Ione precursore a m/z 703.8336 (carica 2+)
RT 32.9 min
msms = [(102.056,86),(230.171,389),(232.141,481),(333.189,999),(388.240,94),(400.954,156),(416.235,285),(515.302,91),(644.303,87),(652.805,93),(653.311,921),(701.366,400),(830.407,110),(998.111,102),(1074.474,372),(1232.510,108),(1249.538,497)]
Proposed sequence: [+229.1629]-GEVGEEEDGRT
Confidence in the match: 0.99
Calculated monoisotopic mass: 1405.6524 Da | Bond coverage: 6 of 10 | Observed mass: 1405.653 Da | Cleavage: one end was not made by the enzyme
Assignments: 333.19 y3; 416.24 b2; 515.30 b3; 701.37 b5; 830.41 b6; 1074.47 b8; 644.30 b10++; 102.06 y1-H2O; 388.24 a2; 230.17 whole tag

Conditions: Sample from Mus musculus. The study asks how the depalmitoylation enzyme APT1 (Lypla1) shapes insulin secretion and β-cell failure in diabetes. Palmitoylated proteins were enriched by acyl-resin assisted capture from pancreatic islets of APT1 global knockout mice and profiled by TMT-labelled proteomics to find APT1 substrates, leading to Scamp1. Sample details: material: pancreatic islets; extract: acyl-RAC palmitoylated protein enrichment. The proteins underwent trypsin digestion. The mass spectrometer was Q Exactive HF.